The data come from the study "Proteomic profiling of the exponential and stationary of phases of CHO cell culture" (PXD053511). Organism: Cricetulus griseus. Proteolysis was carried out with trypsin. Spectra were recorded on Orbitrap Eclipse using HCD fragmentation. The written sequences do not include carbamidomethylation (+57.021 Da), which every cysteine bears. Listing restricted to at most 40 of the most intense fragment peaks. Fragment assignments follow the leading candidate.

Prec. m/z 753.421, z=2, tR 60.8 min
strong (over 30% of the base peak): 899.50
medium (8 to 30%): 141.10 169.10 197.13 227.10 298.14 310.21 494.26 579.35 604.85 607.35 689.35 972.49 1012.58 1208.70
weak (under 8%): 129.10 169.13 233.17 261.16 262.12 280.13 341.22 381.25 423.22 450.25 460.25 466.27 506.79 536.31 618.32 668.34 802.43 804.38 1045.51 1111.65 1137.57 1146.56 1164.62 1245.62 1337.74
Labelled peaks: {"460.25": "y6", "618.32": "y8", "689.35": "y9", "899.50": "y11", "450.25": "y11++", "1012.58": "y12", "506.79": "y12++", "1111.65": "y13", "1208.70": "y14", "604.85": "y14++", "1337.74": "y15", "169.10": "b2", "298.14": "b3", "494.26": "b5", "607.35": "b6", "129.10": "y1-H2O", "280.13": "b3-H2O", "141.10": "a2", "466.27": "a5", "579.35": "a6", "169.13": "int PV-CO", "197.13": "int PV", "227.10": "int PE", "310.21": "int PVL", "423.22": "int PEPV", "536.31": "int PEPVL"}
Call: APEPVLPLASAGGAGAK
Certainty: secure, 99%
Other possibilities: none
Elemental formula: C67H112N18O21
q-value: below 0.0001
Protein: Protein FAM207A isoform X2 (Slx9, A0A8C2MAX8)
Location: 30-46
Taxon: Cricetulus griseus